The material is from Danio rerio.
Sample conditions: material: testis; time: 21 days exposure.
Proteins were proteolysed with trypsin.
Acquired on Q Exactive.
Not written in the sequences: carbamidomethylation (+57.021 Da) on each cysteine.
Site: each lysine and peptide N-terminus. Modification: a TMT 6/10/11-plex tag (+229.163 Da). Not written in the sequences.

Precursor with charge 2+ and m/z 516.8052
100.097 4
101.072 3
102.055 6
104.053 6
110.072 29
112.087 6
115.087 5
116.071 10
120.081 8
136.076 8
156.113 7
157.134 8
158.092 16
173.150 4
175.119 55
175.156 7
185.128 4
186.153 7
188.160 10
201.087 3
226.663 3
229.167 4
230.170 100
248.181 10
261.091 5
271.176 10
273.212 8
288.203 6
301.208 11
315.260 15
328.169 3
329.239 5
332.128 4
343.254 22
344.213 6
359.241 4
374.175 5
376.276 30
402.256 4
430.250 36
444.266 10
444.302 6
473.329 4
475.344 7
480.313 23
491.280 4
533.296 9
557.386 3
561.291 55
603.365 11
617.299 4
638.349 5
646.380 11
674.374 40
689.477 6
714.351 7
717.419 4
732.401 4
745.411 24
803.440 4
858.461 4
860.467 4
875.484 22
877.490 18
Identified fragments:
175.12,y_1 +R
288.20,y_2 +I
359.24,y_3 +A
603.37,y_5 +ML
732.40,y_6 +E
301.21,b_1 +A
430.25,b_2 +E
561.29,b_3 +M
674.37,b_4 +L
745.41,b_5 +A
158.09,y_1-NH3
271.18,y_2-NH3
273.21,a_1
402.26,a_2
533.30,a_3
646.38,a_4
717.42,a_5
374.18,internal EML
102.06,Imm-E
104.05,Imm-M
112.09,Imm-R-NH3
230.17,cleaved tag
Best hit: AEMLAIR
How sure: confident
Not ruled out: none in contention
PTMs: only the fixed ones
Error: -4.1 ppm
Matched intensity: 55%
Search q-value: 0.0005